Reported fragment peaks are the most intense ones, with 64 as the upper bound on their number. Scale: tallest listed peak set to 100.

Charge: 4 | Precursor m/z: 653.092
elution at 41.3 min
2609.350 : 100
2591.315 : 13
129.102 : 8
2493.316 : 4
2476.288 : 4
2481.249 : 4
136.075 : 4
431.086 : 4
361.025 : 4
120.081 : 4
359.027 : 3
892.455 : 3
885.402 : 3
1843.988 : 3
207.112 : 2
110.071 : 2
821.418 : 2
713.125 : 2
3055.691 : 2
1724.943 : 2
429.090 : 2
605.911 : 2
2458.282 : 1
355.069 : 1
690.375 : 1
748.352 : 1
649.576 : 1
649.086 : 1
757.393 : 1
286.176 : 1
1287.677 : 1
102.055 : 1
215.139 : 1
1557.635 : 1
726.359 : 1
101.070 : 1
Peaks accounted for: 102.055 Imm-E; 110.071 Imm-H; 120.081 Imm-F; 136.075 Imm-Y; 748.352 y7; 885.402 y8; 1724.943 b14; 1843.988 b15-H2O; 2458.282 b21-H2O; 2476.288 b21; 2481.249 y21; 2609.350 parent
Matches:
#1 KGNFNYIEFTRILKHGAKDKDD [60%]
Observed mass: 2608.339 Da

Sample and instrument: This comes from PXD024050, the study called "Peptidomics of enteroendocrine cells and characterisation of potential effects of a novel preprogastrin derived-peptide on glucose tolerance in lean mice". Sample: Mus musculus. No digest: the peptides were measured without adding a protease. Instrument | Q Exactive.